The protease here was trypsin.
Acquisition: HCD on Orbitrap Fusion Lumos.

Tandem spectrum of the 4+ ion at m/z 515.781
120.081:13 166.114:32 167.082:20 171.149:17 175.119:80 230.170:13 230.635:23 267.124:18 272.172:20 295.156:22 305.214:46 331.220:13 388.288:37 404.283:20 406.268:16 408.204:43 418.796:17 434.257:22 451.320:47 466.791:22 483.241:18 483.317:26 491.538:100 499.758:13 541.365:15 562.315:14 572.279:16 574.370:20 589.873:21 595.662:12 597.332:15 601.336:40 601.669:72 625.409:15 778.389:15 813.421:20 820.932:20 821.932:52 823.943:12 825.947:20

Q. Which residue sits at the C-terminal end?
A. Arginine, i.e. R.

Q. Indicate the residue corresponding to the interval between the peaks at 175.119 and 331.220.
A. Gap 156.101: arginine (R), residue mass 156.101.

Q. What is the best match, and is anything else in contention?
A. {"[+304.2071]-VK[+304.2071]ELS[+79.9663]PEEERR": 0.99}

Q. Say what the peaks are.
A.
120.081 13 ?
166.114 32 y2²⁺
167.082 20 ?
171.149 17 ?
175.119 80 y1
230.170 13 ?
230.635 23 y3²⁺
267.124 18 ?
272.172 20 ?
295.156 22 y4²⁺
305.214 46 intact tag
331.220 13 y2
388.288 37 ?
404.283 20 b1
406.268 16 ?
408.204 43 y6²⁺
418.796 17 b2²⁺
434.257 22 ?
451.320 47 ?
466.791 22 ?
483.241 18 ?
483.317 26 b3²⁺
491.538 100 ?
499.758 13 ?
541.365 15 ?
562.315 14 ?
572.279 16 y4-NH3
574.370 20 b5-H3PO4²⁺
589.873 21 ?
595.662 12 ?
597.332 15 ?
601.336 40 ?
601.669 72 ?
625.409 15 ?
778.389 15 ?
813.421 20 ?
820.932 20 ?
821.932 52 ?
823.943 12 ?
825.947 20 ?

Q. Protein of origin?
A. Glycogenin-2 (GYG2, O15488), residues 464 to 474.

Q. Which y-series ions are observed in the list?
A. y1, y2, y3, y4 and y6.